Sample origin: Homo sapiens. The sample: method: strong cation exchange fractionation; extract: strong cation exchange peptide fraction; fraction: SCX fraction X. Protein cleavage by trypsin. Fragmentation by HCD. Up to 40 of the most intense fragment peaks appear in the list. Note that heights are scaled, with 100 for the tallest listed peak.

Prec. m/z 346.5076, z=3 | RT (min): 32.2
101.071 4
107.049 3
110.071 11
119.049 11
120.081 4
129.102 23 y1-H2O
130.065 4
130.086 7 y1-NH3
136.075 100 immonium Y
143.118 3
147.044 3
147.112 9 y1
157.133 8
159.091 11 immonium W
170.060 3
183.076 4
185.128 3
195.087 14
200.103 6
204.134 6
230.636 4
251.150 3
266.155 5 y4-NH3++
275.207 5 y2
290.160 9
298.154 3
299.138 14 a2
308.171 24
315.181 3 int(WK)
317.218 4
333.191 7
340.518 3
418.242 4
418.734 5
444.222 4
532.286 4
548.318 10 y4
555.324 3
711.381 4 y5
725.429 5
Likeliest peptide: YYYSWKK (good, 95%)
Modified residues: none | Monoisotopic mass: 1036.5018 Da | Observed mass: 1036.501 Da | Order not fixed by the main ion series: S4-W5